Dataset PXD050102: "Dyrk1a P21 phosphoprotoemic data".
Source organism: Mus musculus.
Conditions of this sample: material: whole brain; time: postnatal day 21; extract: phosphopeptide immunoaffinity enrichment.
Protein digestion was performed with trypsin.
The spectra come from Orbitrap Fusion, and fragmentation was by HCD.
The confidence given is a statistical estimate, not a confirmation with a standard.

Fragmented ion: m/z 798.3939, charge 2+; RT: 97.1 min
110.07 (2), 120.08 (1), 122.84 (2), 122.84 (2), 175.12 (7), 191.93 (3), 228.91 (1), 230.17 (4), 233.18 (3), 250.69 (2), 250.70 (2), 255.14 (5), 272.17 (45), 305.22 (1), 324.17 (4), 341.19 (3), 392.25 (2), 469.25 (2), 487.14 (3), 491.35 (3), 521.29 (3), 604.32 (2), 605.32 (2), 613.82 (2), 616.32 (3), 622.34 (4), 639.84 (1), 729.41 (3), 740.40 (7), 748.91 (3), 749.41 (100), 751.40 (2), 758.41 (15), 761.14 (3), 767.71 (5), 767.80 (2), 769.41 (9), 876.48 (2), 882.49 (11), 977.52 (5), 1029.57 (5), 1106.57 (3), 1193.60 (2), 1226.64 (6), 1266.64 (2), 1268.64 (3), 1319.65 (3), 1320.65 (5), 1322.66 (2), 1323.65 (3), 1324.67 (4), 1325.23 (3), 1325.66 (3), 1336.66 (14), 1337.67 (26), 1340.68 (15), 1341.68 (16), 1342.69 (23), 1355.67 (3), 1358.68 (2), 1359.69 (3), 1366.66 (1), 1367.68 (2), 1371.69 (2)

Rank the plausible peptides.
[+304.2071]-SETFIFQS[+79.9663]PR
ID confidence: 0.99

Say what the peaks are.
175.12 y1, 272.17 y2, 392.25 b1, 521.29 b2, 622.34 b3, 769.41 b4, 882.49 b5, 1029.57 b6, 255.14 y2-17, 341.19 y3-98, 469.25 y4-98, 616.32 y5-98, 729.41 y6-98, 876.48 y7-98, 977.52 y8-98, 1106.57 y9-98, 604.32 b3-18, 751.40 b4-18, 1226.64 b8-98, 749.41 precursor-98^2, 120.08 imm. F, 305.22 cleaved tag